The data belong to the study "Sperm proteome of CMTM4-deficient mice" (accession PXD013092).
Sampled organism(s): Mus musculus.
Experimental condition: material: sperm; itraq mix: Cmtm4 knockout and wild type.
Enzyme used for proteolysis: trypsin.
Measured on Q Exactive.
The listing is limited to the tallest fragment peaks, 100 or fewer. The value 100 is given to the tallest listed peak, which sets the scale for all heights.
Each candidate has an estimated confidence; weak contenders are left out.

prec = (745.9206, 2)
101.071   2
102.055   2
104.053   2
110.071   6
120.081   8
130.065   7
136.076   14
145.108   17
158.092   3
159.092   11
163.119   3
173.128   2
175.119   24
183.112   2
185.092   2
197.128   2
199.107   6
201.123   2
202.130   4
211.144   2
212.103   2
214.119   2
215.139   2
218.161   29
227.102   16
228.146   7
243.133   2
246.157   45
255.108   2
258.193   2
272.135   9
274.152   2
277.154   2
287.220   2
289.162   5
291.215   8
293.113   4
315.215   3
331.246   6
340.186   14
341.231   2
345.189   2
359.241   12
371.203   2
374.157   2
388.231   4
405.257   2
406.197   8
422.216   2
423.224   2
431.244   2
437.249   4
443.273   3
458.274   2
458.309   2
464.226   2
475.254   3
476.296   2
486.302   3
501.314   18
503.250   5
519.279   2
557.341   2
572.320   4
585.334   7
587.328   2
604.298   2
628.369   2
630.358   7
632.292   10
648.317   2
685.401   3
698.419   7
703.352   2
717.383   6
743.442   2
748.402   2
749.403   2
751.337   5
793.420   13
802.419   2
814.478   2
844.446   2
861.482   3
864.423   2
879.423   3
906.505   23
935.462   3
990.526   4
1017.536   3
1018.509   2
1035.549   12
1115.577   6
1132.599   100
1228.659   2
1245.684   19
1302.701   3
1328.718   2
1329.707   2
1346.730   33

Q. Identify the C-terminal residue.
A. R (arginine).

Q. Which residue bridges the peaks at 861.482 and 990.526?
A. The step is 129.044; glutamate (E) has residue mass 129.043 and matches it.

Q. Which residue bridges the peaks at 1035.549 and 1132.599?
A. The gap is 97.050, which matches proline (P), residue mass 97.053.

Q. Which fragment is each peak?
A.
y_1: 175.12
y_2: 289.16
y_3: 388.23
y_4: 501.31
y_5: 630.36
y_6: 793.42
y_7: 906.51
y_8: 1035.55
y_9: 1132.60
y_10: 1245.68
b_1: 246.16
b_2: 359.24
b_4: 585.33
b_5: 698.42
b_6: 861.48
b_7: 990.53
y_1-NH3: 158.09
y_2-NH3: 272.14
y_3-NH3: 371.20
y_8-H2O: 1017.54
y_9-NH3: 1115.58
y_10-NH3: 1228.66
b_2-H2O: 341.23
a_1: 218.16
a_2: 331.25
a_4: 557.34
int(PE-CO): 199.11
int(LP): 211.14
int(VN): 214.12
int(EL-CO): 215.14
int(PE): 227.10
int(EL): 243.13
int(LY): 277.15
int(YE): 293.11
int(LPE): 340.19
int(ELY): 406.20
int(PELY): 503.25
int(LYEL): 519.28
int(PELYE): 632.29
Imm-E: 102.06
Imm-Y: 136.08
cleaved tag: 145.11

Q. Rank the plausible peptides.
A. [iTRAQ4plex]-TLPELYELVNR (confidence 0.99)

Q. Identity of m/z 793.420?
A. The peak at m/z 793.420 is assigned to y_6, which represents the last 6 residues (YELVNR), charge 1+.

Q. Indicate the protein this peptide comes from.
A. Plasma alpha-L-fucosidase (Fuca2, Q99KR8), residues 203 to 213.

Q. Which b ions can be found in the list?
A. b1, b2, b4, b5, b6 and b7.